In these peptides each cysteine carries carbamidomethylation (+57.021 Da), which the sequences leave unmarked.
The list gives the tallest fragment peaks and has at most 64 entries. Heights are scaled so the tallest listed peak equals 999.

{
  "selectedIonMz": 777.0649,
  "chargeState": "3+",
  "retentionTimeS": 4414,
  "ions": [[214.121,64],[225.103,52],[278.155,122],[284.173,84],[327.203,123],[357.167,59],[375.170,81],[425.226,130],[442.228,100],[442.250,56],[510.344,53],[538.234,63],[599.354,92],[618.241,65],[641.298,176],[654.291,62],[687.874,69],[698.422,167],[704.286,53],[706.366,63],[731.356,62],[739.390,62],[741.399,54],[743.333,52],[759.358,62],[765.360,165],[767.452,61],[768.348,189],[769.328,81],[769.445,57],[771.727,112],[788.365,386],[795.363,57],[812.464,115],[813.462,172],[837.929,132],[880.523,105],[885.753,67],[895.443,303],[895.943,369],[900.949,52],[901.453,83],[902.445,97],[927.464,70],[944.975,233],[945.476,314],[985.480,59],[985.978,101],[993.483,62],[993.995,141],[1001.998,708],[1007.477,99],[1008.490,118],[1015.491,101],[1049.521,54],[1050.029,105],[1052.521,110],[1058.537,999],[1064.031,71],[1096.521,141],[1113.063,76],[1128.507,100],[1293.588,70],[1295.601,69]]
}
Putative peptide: NVLNVDANDHDELLEQLLHK
Conf.: almost certain
Molecular formula: C100H161N29O35 | Cleavages seen: 10 of 19 | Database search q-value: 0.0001
Marked peaks: 214.121 -> b2; 284.173 -> y2; 327.203 -> b3; 442.228 -> int LNVD; 510.344 -> y4; 687.874 -> y11^2+; 767.452 -> y6; 837.929 -> y14^2+; 880.523 -> y7; 895.443 -> y15^2+; 895.943 -> y15^2+ iso1; 944.975 -> y16^2+; 945.476 -> y16^2+ iso1; 993.483 -> y17-NH3^2+; 1001.998 -> y17^2+; 1049.521 -> y18-H2O^2+; 1050.029 -> y18-NH3^2+; 1058.537 -> y18^2+
Apparently also in the isolation window: KMDYNLFSEFMK, 2+, precursor 776.86. Ions: 278.155 -> y2; 375.170 -> b3; 425.226 -> y3; 538.234 -> b4; 641.298 -> y5; 765.360 -> b6; 788.365 -> y6; 901.453 -> y7; 1015.491 -> y8; 1128.507 -> b9; 1293.588 -> y10

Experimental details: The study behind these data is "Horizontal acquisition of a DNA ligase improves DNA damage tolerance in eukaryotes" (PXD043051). Sample origin: Adineta vaga. Sample details: material: whole animal soluble protein extract. Digestion of the proteins employed trypsin. Instrument of acquisition: timsTOF Pro.